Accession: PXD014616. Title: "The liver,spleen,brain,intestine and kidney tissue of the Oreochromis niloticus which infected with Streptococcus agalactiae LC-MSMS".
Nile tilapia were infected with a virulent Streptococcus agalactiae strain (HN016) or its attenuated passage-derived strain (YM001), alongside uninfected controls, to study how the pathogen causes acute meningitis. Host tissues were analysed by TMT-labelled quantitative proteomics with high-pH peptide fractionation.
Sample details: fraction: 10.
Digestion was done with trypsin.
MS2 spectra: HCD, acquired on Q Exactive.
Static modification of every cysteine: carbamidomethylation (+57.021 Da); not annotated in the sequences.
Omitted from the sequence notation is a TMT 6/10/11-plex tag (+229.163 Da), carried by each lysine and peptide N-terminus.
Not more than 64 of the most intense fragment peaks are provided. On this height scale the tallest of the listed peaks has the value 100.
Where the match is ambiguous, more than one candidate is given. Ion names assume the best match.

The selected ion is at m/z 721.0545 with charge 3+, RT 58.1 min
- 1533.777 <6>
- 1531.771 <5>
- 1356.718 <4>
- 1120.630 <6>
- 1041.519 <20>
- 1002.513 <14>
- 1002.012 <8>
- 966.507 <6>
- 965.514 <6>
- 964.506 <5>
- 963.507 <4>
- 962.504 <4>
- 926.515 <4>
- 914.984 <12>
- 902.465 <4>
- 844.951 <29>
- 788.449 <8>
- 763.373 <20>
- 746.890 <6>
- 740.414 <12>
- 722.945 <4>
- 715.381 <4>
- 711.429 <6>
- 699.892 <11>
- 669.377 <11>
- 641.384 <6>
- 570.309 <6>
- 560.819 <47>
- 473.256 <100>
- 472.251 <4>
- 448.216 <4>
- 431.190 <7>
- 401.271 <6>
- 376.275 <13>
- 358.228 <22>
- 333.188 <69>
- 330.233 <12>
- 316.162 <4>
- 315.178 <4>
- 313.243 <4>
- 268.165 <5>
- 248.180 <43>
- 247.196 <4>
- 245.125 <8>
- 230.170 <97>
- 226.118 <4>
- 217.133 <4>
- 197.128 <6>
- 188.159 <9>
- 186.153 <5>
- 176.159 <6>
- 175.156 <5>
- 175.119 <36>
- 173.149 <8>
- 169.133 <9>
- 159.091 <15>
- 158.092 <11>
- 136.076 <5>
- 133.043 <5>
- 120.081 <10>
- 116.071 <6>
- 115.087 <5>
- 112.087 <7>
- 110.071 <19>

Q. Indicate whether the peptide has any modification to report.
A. Nope.

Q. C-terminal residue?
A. The residue is arginine (R).

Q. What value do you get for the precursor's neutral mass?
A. Result 2160.142 Da; calc: (m/z − 1.00728) × 3.

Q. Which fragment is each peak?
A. 175.119 -> y1+, 333.188 -> y3+, 448.216 -> y4+, 763.373 -> y7+, 1120.630 -> y8+, 560.819 -> y8++, 746.890 -> y11++, 844.951 -> y13++, 902.465 -> y14++, 358.228 -> b1+, 473.256 -> b2+, 570.309 -> b3+, 669.377 -> b4+, 740.414 -> b5+, 1041.519 -> b7+, 699.892 -> b8++, 914.984 -> b12++, 158.092 -> y1-NH3+, 245.125 -> y2-NH3+, 315.178 -> y3-H2O+, 316.162 -> y3-NH3+, 431.190 -> y4-NH3+, 330.233 -> a1+, 641.384 -> a4+, 715.381 -> prec-NH3+++, 169.133 -> internal PV-CO, 197.128 -> internal PV, 268.165 -> internal PVA, 112.087 -> immonium R-NH3, 120.081 -> immonium F, 159.091 -> immonium W, 230.170 -> intact tag

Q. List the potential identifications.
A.
  QDPVAWDKPFADASR (99%)

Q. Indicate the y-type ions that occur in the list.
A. y1, y3, y4, y7, y8, y11, y13 and y14.

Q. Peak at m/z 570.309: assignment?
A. At m/z 570.309: b3+, corresponding to the first 3 residues (QDP), charge 1+.